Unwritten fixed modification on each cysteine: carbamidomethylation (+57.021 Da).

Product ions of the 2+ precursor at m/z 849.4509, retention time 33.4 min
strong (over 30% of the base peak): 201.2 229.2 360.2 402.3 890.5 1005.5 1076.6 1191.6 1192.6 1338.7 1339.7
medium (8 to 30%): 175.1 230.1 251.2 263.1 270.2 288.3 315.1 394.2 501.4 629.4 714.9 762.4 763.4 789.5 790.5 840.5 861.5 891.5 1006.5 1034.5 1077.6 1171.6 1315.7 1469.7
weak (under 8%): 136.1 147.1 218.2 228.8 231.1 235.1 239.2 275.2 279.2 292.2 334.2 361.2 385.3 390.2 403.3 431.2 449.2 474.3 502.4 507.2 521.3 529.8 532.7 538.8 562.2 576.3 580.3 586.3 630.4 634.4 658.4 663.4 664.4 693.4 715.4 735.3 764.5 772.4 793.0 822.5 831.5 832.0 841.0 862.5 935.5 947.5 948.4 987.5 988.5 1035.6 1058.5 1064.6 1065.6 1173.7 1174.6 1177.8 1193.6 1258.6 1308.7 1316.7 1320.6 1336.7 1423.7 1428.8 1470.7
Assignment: IGVLGSHSALEIMDGAK
Match confidence: near certain, 99%
Precursor mass error: +3.2 ppm
Matched intensity: 18%
Cleavages seen: 15 of 16
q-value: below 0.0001
Protein: IMP biosynthesis enzyme PurP domain protein (Nmar_0770, A9A5F5)
Location: 19-35
Species: Nitrosopumilus maritimus
Observed mass: 1696.887 Da
What each peak is:
y2-NH3: 201.2
y14++: 714.9
y13: 1315.7
y11: 1171.6
prec-H2O++: 840.5
y10: 1034.5
b3: 270.2
y7: 763.4
y3: 275.2
b11: 1064.6
y13 13C: 1316.7
y13++: 658.4
y5: 521.3
y12: 1258.6
y9: 947.5
b7: 664.4
y16++: 793.0
y1: 147.1
b13: 1308.7
b14: 1423.7
y9 13C: 948.4
b10: 935.5
y6: 634.4
y9++: 474.3
y4: 390.2
y2: 218.2
b12: 1177.8
y11++: 586.3
y14: 1428.8
b9: 822.5
b11 13C: 1065.6
y10 13C: 1035.6

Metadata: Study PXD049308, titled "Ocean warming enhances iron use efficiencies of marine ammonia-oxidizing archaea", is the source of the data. The sample was sourced from Nitrosopumilus maritimus SCM1. The sample: strain: SCM1; material: whole cells; medium: trace metal clean medium with 1 mM ammonia. enzyme=trypsin. Run on Orbitrap Fusion. The fragment scans are low resolution (about ±0.5 m/z).